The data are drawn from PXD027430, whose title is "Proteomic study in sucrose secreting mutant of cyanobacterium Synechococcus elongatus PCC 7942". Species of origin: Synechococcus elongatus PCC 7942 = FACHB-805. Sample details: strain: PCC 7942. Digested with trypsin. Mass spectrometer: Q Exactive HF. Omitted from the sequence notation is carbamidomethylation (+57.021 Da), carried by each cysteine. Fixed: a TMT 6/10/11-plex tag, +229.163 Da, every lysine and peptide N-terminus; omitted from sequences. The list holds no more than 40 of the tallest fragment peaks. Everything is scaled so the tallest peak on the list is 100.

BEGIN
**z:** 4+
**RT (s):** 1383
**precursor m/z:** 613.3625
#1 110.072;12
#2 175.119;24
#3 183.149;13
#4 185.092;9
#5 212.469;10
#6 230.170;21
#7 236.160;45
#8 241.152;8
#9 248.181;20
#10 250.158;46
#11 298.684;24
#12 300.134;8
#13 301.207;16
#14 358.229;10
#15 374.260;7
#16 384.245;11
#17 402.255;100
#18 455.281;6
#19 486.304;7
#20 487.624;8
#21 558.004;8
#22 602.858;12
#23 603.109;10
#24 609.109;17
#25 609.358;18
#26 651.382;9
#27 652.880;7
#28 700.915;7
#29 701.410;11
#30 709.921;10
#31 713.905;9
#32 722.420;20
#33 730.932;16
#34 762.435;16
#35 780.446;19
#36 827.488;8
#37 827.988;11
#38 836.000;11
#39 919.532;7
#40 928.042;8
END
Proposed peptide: ATPPPSPLPSGRPRPARPITR
Posterior probability: 90%
Molecular formula: C106[13C]4H185N34[15N]O28; Bonds covered: 8 of 20; Protein match: Uncharacterized protein (Synpcc7942_2002, Q31LN7); Location: 2-22
Assigned peaks:
175.119,y1
185.092,internal PS
230.170,tag ion
301.207,b1
374.260,a2
384.245,b2-H2O
402.255,b2
486.304,y4
487.624,y13 3+
609.109,precursor-NH3 4+
609.358,precursor-NH3 4+ 13C
651.382,y18 3+
722.420,y13-NH3 2+
730.932,y13 2+
762.435,b6-H2O
780.446,b6
827.488,y15-NH3 2+
827.988,y15-NH3 2+ 13C
836.000,y15 2+
919.532,y17-NH3 2+
928.042,y17 2+